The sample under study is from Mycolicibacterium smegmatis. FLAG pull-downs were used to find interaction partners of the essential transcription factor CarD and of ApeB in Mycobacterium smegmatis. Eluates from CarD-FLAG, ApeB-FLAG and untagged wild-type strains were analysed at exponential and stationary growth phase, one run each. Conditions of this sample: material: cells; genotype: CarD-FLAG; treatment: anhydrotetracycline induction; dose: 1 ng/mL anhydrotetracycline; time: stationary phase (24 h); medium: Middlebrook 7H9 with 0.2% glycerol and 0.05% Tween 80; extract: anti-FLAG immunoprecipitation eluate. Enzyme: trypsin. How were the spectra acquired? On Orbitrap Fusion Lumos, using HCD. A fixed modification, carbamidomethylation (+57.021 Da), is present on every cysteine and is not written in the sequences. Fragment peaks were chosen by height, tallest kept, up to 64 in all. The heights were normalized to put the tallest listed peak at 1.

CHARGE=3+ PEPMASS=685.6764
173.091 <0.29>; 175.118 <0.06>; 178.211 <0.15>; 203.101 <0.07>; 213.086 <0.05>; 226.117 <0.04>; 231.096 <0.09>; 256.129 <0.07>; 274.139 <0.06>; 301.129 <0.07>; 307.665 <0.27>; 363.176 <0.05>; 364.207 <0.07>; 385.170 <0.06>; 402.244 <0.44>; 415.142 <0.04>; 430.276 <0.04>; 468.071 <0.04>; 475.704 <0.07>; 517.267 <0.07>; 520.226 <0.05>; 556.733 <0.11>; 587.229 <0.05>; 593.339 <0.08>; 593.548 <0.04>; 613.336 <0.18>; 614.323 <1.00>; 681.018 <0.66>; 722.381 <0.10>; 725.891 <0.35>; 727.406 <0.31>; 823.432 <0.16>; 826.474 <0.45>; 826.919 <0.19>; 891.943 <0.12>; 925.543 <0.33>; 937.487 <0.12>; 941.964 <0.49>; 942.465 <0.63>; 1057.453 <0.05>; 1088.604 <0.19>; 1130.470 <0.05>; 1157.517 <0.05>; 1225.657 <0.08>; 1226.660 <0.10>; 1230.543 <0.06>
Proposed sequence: TATESDPQHYVVLPDGVAR
Assignment confidence: 0.99
Close rivals: none
Mods: none
Precursor error: +0.2 ppm
Bond coverage: 13 of 18
Precursor neutral mass: 2054.007 Da
Interpreted peaks:
173.091  b2
175.118  y1
203.101  int(TE-CO)
213.086  int(DP)
226.117  int(PQ)
231.096  int(TE)
256.129  b3-H2O
274.139  b3
301.129  int(HY)
307.665  y6++
363.176  int(PQH)
364.207  y7++
385.170  b4-H2O
402.244  y4
517.267  y5
556.733  b10-H2O++
587.229  b6-H2O
613.336  y11++
614.323  y6
725.891  y13++
727.406  y7
826.474  y8
826.919  y15++
925.543  y9
941.964  y17++
942.465  y17++ iso1
1088.604  y10
1130.470  b10
1225.657  y11
1226.660  y11 iso1